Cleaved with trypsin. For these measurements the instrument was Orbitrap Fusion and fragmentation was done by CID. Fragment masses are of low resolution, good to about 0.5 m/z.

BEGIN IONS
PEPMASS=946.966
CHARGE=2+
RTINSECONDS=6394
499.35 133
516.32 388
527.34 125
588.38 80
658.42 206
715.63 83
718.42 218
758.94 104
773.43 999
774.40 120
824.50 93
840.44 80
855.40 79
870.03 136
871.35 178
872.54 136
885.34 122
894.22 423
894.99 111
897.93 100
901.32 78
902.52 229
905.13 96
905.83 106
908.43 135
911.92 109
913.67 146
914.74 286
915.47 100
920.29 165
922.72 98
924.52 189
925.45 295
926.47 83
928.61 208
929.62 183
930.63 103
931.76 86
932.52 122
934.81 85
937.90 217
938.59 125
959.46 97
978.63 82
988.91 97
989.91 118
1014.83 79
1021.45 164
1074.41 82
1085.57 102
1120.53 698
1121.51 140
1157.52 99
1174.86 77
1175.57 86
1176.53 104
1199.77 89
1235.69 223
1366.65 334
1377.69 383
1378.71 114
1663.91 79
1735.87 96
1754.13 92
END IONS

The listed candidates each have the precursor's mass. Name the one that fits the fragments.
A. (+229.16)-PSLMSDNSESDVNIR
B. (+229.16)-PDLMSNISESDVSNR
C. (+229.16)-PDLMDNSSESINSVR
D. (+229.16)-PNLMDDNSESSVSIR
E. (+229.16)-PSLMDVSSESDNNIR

E, that is, (+229.16)-PSLMDVSSESDNNIR. The number of matched b and y ions is 4 for A, 2 for B, 3 for C, 2 for D and 14 for E.

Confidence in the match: secure, 99%
Annotation: 773.43 b5 | 1120.53 y10 | 516.32 y4 | 1377.69 b11 | 1366.65 y12 | 1235.69 y11 | 718.42 y6 | 937.90 p-H2O^2+ | 658.42 b4 | 1021.45 y9 | 1121.51 y10 13C | 872.54 b6 | 499.35 a3 or y4-NH3 | 527.34 b3 | 774.40 b5 13C | 1378.71 b11 13C | 1157.52 b9-H2O | 959.46 b7 | 1175.57 b9 | 855.40 b6-NH3